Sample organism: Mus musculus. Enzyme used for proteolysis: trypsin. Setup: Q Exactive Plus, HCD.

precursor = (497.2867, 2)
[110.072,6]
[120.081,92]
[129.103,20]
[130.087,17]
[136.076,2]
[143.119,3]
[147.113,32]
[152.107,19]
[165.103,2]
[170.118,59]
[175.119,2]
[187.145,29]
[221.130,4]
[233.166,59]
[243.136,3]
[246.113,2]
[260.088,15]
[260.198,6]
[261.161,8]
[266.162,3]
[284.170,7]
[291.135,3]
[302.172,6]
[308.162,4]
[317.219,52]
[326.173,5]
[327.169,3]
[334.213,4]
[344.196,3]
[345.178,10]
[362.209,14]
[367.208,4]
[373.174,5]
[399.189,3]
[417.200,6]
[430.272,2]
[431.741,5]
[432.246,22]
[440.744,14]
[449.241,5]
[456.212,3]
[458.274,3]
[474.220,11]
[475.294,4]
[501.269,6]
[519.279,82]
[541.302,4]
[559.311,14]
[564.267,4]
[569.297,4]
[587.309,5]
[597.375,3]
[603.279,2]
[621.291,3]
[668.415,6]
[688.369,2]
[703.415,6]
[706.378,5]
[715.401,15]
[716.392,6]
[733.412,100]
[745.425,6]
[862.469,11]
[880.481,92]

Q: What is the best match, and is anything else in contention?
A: IFK(hib)SDGLK - high, 90%

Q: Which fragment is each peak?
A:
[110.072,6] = ?
[120.081,92] = immonium F
[129.103,20] = y1-H2O
[130.087,17] = y1-NH3
[136.076,2] = ?
[143.119,3] = ?
[147.113,32] = y1
[152.107,19] = ?
[165.103,2] = ?
[170.118,59] = ?
[175.119,2] = ?
[187.145,29] = ?
[221.130,4] = ?
[233.166,59] = a2
[243.136,3] = ?
[246.113,2] = ?
[260.088,15] = SDG internal
[260.198,6] = y2
[261.161,8] = b2
[266.162,3] = ?
[284.170,7] = ?
[291.135,3] = ?
[302.172,6] = K(hib)S internal
[308.162,4] = ?
[317.219,52] = y3
[326.173,5] = ?
[327.169,3] = ?
[334.213,4] = FK(hib)-CO internal
[344.196,3] = ?
[345.178,10] = ?
[362.209,14] = FK(hib) internal
[367.208,4] = y6++
[373.174,5] = SDGL internal
[399.189,3] = K(hib)SD-H2O internal
[417.200,6] = K(hib)SD internal
[430.272,2] = ?
[431.741,5] = y7-H2O++
[432.246,22] = y4
[440.744,14] = y7++
[449.241,5] = FK(hib)S internal
[456.212,3] = ?
[458.274,3] = ?
[474.220,11] = K(hib)SDG internal
[475.294,4] = b3
[501.269,6] = y5-H2O
[519.279,82] = y5
[541.302,4] = ?
[559.311,14] = ?
[564.267,4] = FK(hib)SD internal
[569.297,4] = ?
[587.309,5] = ?
[597.375,3] = ?
[603.279,2] = ?
[621.291,3] = ?
[668.415,6] = ?
[688.369,2] = ?
[703.415,6] = ?
[706.378,5] = ?
[715.401,15] = y6-H2O
[716.392,6] = ?
[733.412,100] = y6
[745.425,6] = ?
[862.469,11] = y7-H2O
[880.481,92] = y7

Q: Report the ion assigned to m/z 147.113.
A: m/z 147.113 is assigned as y1, that is, the last residue (K), charge 1+.

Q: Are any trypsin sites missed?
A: None present.

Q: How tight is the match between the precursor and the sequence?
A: Expected m/z 497.2844; deviation +4.6 ppm.

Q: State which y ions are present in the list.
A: y1, y2, y3, y4, y5, y6 and y7.